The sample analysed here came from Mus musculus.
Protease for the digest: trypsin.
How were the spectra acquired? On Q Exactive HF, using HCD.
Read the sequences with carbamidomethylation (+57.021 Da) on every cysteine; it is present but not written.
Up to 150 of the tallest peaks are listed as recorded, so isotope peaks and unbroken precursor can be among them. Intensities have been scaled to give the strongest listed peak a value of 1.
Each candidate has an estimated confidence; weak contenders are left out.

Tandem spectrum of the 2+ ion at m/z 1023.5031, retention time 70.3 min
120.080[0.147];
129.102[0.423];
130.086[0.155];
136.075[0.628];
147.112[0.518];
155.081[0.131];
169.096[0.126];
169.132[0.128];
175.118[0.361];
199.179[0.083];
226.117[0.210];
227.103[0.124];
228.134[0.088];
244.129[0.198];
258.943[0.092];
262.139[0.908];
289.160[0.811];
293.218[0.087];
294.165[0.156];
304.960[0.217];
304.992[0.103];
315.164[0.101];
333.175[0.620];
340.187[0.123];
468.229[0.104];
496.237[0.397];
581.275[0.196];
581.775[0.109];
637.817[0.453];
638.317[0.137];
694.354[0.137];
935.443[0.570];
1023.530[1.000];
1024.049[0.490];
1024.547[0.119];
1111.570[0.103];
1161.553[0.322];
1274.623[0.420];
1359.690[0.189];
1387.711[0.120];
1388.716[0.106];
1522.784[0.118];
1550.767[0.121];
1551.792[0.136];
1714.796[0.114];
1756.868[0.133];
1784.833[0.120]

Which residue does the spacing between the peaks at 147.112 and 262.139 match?
The residue mass of asparagine (N) with deamidation is 115.027, which matches the gap of 115.027.

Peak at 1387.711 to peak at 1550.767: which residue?
Delta = 163.056; match: tyrosine (Y) (residue mass 163.063).

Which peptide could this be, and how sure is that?
  RHPYFYAPELLYYAN(deam)K (prob. 99%)

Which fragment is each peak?
m/z 120.080: Imm-F
m/z 129.102: y1-H2O
m/z 130.086: y1-NH3
m/z 136.075: Imm-Y
m/z 147.112: y1
m/z 169.096: internal-AP
m/z 227.103: internal-PE
m/z 244.129: y2-H2O
m/z 262.139: y2
m/z 294.165: b2
m/z 315.164: y3-H2O
m/z 333.175: y3
m/z 340.187: internal-PEL
m/z 496.237: y4
m/z 581.275: b9++
m/z 581.775: b9++ 13C
m/z 637.817: b10++
m/z 638.317: b10++ 13C
m/z 694.354: b11++
m/z 935.443: b7
m/z 1111.570: y9
m/z 1161.553: b9
m/z 1274.623: b10
m/z 1387.711: b11
m/z 1388.716: b11 13C
m/z 1522.784: a12
m/z 1550.767: b12

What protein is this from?
Albumin (ALB, P02769, Bos taurus), residues 168 to 183.

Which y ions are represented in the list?
y1, y2, y3, y4 and y9.

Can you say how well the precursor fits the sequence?
By calculation the m/z is 1023.5096, which means an error of -6.4 ppm.

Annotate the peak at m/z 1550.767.
Assignment for m/z 1550.767: b12, i.e. the first 12 residues (RHPYFYAPELLY), charge 1+.